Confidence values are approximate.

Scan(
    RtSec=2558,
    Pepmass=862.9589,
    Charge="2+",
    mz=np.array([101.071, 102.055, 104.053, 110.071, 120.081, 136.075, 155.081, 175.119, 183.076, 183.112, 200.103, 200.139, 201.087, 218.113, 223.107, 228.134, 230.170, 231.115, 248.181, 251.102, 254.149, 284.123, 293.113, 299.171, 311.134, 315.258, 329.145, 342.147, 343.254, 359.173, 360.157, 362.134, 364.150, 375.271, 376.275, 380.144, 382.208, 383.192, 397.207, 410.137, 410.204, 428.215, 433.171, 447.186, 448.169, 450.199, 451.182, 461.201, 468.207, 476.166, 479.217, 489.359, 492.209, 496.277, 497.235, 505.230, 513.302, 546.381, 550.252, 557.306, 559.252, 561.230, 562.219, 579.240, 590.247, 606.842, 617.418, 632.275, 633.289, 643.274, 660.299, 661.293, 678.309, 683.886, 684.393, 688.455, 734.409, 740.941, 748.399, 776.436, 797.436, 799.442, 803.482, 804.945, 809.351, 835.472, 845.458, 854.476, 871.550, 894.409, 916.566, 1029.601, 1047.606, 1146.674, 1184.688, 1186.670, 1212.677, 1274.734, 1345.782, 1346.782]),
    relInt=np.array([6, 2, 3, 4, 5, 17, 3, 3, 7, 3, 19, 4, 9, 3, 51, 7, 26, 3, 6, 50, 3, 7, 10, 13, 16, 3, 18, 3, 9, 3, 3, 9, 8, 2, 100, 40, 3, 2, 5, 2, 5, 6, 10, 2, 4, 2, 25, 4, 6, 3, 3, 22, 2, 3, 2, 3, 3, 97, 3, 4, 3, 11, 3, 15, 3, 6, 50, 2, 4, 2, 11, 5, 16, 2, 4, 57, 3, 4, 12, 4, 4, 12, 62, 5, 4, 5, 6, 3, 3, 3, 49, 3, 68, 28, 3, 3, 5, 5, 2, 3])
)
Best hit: SYEAQVMLDAAGIK[+229.1629] (confidence 99%)
Mods: a TMT 6/10/11-plex tag on K14
Formula: C73[13C]4H126N17[15N]O24S
Calculated monoisotopic mass: 1723.9018 Da
Intensity explained: 81%
Observed mass: 1723.903 Da
Stretches of unproven order: S1-Y2
Peaks accounted for: imm. Q = 101.071 | imm. E = 102.055 | imm. M = 104.053 | imm. Y = 136.075 | int EA-H2O = 183.076 | int AQ = 200.103 | int QV-CO = 200.139 | int EA = 201.087 | a2 = 223.107 | int QV = 228.134 | intact tag = 230.170 | int VM = 231.115 | b2 = 251.102 | int YE = 293.113 | int AQV = 299.171 | int EAQ-H2O = 311.134 | int EAQ = 329.145 | int QVM = 359.173 | int MLD = 360.157 | b3-H2O = 362.134 | int YEA = 364.150 | y1 = 376.275 | b3 = 380.144 | int EAQV = 428.215 | b4-H2O = 433.171 | b4 = 451.182 | y2 = 489.359 | int YEAQ = 492.209 | y3 = 546.381 | b5-H2O = 561.230 | b5-NH3 = 562.219 | b5 = 579.240 | y4 = 617.418 | b6-H2O = 660.299 | b6 = 678.309 | y5 = 688.455 | y6 = 803.482 | b7 = 809.351 | y7 = 916.566 | y8-H2O = 1029.601 | y8 = 1047.606 | y9 = 1146.674 | y10 = 1274.734

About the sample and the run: Material from Oceanidesulfovibrio marinus was analysed. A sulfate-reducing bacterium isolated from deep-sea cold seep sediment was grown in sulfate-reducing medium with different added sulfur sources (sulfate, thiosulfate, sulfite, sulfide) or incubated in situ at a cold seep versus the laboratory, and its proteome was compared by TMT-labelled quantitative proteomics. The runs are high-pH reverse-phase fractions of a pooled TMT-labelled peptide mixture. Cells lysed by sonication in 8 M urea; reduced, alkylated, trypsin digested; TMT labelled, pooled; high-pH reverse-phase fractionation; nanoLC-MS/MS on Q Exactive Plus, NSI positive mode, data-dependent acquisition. Conditions of this sample: run type: fraction series; strain: CS1; material: cells. enzyme=trypsin. The instrument was Q Exactive Plus, and the fragmentation method was HCD.